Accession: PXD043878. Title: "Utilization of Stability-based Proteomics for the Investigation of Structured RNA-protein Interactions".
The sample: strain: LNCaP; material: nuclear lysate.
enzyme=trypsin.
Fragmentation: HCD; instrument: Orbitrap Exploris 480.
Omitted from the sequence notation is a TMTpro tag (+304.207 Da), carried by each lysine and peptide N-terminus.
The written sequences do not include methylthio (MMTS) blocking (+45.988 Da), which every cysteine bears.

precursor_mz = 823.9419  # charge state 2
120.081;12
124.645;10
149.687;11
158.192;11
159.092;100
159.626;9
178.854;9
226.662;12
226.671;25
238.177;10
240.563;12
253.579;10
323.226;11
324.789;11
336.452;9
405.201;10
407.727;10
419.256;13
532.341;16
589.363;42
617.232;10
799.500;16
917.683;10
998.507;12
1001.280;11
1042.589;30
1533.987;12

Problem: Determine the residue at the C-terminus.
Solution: T, that is, threonine.

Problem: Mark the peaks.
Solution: immonium W = 159.092; b3+ = 589.363; b7+ = 1042.589; b5+ = 799.500; b2+ = 532.341; b1+ = 419.256

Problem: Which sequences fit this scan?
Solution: NLGPINEWWIT
Confidence in the match: very high
Could also be: -

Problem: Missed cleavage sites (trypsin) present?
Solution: It has none.

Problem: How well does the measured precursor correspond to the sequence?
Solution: That is an error of -5.8 ppm, since the calculated m/z is 823.9467.

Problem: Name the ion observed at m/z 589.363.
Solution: The identity of the m/z 589.363 peak is b3+: the first 3 residues (NLG), charge 1+.